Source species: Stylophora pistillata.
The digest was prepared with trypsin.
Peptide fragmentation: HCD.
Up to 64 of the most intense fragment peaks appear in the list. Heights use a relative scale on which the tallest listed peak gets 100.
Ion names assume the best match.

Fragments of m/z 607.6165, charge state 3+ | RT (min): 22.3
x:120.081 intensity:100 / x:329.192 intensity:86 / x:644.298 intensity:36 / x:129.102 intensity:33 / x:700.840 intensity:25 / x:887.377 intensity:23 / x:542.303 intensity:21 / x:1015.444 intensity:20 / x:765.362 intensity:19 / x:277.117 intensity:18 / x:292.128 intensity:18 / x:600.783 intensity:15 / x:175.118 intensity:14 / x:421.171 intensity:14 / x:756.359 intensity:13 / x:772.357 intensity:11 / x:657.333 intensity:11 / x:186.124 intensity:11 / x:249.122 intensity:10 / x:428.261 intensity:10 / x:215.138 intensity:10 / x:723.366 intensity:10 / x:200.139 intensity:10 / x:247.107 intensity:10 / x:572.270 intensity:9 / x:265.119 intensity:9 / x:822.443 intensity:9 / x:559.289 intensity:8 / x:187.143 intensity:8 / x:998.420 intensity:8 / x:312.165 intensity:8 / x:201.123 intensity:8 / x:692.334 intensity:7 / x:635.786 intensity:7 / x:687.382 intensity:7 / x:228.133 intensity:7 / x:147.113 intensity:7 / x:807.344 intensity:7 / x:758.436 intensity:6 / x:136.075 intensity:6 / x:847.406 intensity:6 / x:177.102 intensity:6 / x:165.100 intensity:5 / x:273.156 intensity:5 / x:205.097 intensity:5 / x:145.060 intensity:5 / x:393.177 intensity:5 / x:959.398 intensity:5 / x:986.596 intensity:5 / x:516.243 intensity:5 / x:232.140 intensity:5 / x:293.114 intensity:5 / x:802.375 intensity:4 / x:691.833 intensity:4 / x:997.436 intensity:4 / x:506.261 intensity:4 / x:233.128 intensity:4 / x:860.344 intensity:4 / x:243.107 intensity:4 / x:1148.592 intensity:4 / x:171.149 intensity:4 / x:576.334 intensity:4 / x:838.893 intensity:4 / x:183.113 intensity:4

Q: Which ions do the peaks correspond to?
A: y1 +R (175.118) | y2 +G (232.140) | y3 +P (329.192) | y3²⁺ (165.100) | y4 +V (428.261) | y5 +N (542.303) | y6 +D (657.333) | y7 +D (772.357) | y8 +D (887.377) | y9 +Q (1015.444) | y10²⁺ +K (572.270) | y11²⁺ +G (600.783) | y12²⁺ +S (644.298) | y13²⁺ +L (700.840) | y14²⁺ +E (765.362) | y15²⁺ +F (838.893) | b2 +SG (145.060) | b3 +F (292.128) | b4 +E (421.171) | y3-NH3 (312.165) | y9-H2O (997.436) | y9-NH3 (998.420) | y12-NH3²⁺ (635.786) | y13-H2O²⁺ (691.833) | y14-H2O²⁺ (756.359) | b5-H2O (516.243) | a4 (393.177) | internal GF-CO (177.102) | internal LS-H2O (183.113) | internal GK (186.124) | internal LS (201.123) | internal GF (205.097) | internal FE-CO (249.122) | internal SGK (273.156) | internal FE (277.117) | immonium F (120.081)

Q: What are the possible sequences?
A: SGFELSGKQDDDNVPGR [99%]

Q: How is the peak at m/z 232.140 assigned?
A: The ion y2 gives the peak at m/z 232.140; it corresponds to the last 2 residues (GR), charge 1+.